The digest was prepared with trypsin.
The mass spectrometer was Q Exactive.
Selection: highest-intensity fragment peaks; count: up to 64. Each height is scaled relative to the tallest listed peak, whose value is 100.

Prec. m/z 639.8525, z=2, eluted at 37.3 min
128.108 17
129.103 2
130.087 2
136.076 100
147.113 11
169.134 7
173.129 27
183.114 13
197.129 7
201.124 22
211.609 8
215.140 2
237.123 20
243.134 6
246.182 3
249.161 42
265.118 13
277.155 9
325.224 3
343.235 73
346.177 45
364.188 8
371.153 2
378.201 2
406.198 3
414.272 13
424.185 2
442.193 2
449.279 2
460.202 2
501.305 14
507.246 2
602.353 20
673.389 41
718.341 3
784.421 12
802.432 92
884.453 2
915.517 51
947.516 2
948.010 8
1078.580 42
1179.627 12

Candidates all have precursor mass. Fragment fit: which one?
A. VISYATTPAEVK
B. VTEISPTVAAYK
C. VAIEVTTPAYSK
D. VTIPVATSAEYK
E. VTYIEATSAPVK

E, which is VTYIEATSAPVK.

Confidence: 99%
Fragment assignments: 129.103 -> y1-H2O, 130.087 -> y1-NH3, 136.076 -> imm. Y, 147.113 -> y1, 169.134 -> PV-CO internal, 173.129 -> a2, 183.114 -> b2-H2O, 197.129 -> PV internal, 201.124 -> b2, 215.140 -> IE-CO internal, 237.123 -> TY-CO internal, 243.134 -> IE internal, 246.182 -> y2, 249.161 -> YI-CO internal, 265.118 -> TY internal, 277.155 -> YI internal, 325.224 -> y3-H2O, 343.235 -> y3, 346.177 -> b3-H2O, 364.188 -> b3, 378.201 -> TYI internal, 406.198 -> YIE internal, 414.272 -> y4, 501.305 -> y5, 507.246 -> TYIE internal, 602.353 -> y6, 673.389 -> y7, 784.421 -> y8-H2O, 802.432 -> y8, 915.517 -> y9, 1078.580 -> y10, 1179.627 -> y11